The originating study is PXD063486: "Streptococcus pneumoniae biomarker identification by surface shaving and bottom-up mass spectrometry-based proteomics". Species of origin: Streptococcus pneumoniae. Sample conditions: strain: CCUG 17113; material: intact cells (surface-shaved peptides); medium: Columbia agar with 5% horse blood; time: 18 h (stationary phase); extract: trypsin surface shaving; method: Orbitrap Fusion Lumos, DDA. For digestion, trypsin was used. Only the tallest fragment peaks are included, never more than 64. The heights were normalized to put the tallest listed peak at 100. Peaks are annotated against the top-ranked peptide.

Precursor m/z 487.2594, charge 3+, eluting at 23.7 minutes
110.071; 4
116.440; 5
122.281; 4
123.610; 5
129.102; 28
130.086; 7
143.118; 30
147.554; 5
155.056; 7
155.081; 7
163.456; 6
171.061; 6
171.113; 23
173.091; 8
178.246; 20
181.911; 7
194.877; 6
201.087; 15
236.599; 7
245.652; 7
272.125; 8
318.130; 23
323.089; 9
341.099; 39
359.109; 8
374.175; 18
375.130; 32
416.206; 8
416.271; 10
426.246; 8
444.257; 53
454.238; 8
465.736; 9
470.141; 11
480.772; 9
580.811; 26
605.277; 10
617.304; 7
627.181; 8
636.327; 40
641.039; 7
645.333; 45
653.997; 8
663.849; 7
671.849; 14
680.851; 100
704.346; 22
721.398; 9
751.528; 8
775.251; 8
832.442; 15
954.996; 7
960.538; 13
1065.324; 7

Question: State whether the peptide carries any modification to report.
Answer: No, none to report.

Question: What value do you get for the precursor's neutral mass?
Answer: 1458.756 Da, obtained as 3 × (m/z − 1.00728).

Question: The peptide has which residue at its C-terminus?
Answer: K = lysine.

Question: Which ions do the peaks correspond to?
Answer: 605.277 y5 | 704.346 y6 +V | 832.442 y7 +K | 960.538 y8 +K | 480.772 y8^2+ | 580.811 y10^2+ +AE | 645.333 y11^2+ +E | 680.851 y12^2+ +A | 454.238 y12^3+ | 171.113 b2 +VA | 129.102 y1-18 | 130.086 y1-17 | 636.327 y11-18^2+ | 671.849 y12-18^2+ | 143.118 a2 | 173.091 int(AE-28) | 201.087 int(AE) | 272.125 int(AEA)

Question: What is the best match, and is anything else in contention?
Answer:
1. VAEAEKKVEEAEK | 99%